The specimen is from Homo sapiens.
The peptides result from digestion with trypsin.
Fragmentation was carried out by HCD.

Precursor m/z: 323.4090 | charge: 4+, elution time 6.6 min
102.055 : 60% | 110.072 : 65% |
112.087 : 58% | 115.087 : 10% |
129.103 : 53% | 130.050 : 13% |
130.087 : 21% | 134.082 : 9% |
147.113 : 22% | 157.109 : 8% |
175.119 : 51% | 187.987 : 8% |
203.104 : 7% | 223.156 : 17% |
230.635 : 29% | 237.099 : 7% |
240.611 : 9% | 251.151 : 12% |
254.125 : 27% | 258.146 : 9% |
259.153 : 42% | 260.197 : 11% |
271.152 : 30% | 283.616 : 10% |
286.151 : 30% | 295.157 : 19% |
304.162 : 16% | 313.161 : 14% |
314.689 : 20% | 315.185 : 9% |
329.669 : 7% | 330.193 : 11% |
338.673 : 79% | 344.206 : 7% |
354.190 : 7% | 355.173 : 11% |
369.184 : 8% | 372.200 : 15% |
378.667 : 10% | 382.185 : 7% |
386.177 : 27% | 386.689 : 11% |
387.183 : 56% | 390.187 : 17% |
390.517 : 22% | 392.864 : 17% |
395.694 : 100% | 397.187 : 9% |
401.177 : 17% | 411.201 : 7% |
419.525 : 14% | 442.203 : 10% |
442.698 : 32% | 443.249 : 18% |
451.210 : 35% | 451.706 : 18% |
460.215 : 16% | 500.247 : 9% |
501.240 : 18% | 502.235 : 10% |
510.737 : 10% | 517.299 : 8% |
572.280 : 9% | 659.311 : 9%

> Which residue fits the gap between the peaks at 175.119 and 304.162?
For a gap of 129.043, the match is glutamate (E), with residue mass 129.043.

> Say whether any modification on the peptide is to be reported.
None.

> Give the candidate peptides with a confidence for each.
NRTENSERER
Certainty: almost certain

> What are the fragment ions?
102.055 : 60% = imm E | 110.072 : 65% = ? |
112.087 : 58% = imm R-NH3 | 115.087 : 10% = ? |
129.103 : 53% = ? | 130.050 : 13% = ? |
130.087 : 21% = ? | 134.082 : 9% = ? |
147.113 : 22% = ? | 157.109 : 8% = y1-H2O |
175.119 : 51% = y1 | 187.987 : 8% = ? |
203.104 : 7% = ? | 223.156 : 17% = ? |
230.635 : 29% = y3++ | 237.099 : 7% = ? |
240.611 : 9% = ? | 251.151 : 12% = ? |
254.125 : 27% = b2-NH3 | 258.146 : 9% = ? |
259.153 : 42% = ? | 260.197 : 11% = ? |
271.152 : 30% = b2 | 283.616 : 10% = ? |
286.151 : 30% = y2-H2O | 295.157 : 19% = y4++ |
304.162 : 16% = y2 | 313.161 : 14% = ? |
314.689 : 20% = ? | 315.185 : 9% = ? |
329.669 : 7% = y5-H2O++ | 330.193 : 11% = ? |
338.673 : 79% = y5++ | 344.206 : 7% = a3 |
354.190 : 7% = b3-H2O | 355.173 : 11% = b3-NH3 |
369.184 : 8% = ? | 372.200 : 15% = b3 |
378.667 : 10% = ? | 382.185 : 7% = ? |
386.177 : 27% = ? | 386.689 : 11% = y6-H2O++ |
387.183 : 56% = y6-NH3++ | 390.187 : 17% = ? |
390.517 : 22% = ? | 392.864 : 17% = y9+++ |
395.694 : 100% = y6++ | 397.187 : 9% = ? |
401.177 : 17% = ? | 411.201 : 7% = ? |
419.525 : 14% = ? | 442.203 : 10% = ? |
442.698 : 32% = ? | 443.249 : 18% = ? |
451.210 : 35% = y7-H2O++ | 451.706 : 18% = y7-NH3++ |
460.215 : 16% = y7++ | 500.247 : 9% = ? |
501.240 : 18% = b4 | 502.235 : 10% = ? |
510.737 : 10% = y8++ | 517.299 : 8% = ? |
572.280 : 9% = y4-NH3 | 659.311 : 9% = y5-NH3

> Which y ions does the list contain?
y1, y2, y3, y4, y5, y6, y7, y8 and y9.

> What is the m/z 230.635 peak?
m/z 230.635 is due to y3++, that is, the last 3 residues (RER), charge 2+.

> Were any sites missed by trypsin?
2, on the C-terminal side of R2 and R8.